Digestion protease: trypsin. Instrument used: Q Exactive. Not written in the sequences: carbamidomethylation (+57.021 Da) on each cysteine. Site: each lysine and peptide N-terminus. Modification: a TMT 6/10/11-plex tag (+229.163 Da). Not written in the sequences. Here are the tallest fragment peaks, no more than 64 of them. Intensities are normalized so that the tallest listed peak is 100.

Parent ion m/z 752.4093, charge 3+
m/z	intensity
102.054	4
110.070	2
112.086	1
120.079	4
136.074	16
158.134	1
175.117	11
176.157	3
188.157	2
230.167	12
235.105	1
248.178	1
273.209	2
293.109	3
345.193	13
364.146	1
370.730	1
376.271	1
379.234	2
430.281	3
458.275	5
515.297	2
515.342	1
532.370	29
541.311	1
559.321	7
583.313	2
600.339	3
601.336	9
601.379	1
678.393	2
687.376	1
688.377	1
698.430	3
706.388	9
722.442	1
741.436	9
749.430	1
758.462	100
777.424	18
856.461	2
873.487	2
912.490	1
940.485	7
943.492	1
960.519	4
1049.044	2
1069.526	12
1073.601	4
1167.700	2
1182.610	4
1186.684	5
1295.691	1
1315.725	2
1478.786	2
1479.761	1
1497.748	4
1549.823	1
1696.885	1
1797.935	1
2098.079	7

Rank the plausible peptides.
DITFAYEILSDPEKR (99%)

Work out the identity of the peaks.
758.46: y4; 532.37: y2; 777.42: b5; 136.07: imm(Y); 345.19: b1; 230.17: whole tag; 1069.53: b7; 175.12: y1; 706.39: b4; 741.44: y4-NH3; 940.49: b6; 559.32: b3; 458.28: b2; 1186.68: y8; 102.05: imm(E); 1497.75: b11; 120.08: imm(F); 1073.60: y7; 960.52: y6; 1182.61: b8; 293.11: internal-YE; 430.28: a2; 678.39: a4; 1478.79: y10; 1315.73: y9; 856.46: y5-NH3; 873.49: y5; 112.09: imm(R-NH3); 541.31: b3-H2O; 370.73: y4-H2O^2; 1549.82: y11; 1797.94: y13; 688.38: b4-H2O; 943.49: y6-NH3; 1295.69: b9; 749.43: a5; 515.34: y2-NH3; 1696.89: y12; 235.11: internal-AY; 912.49: a6; 364.15: internal-AYE

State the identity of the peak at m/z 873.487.
m/z 873.487 is y5: the last 5 residues (DPEKR), charge 1+.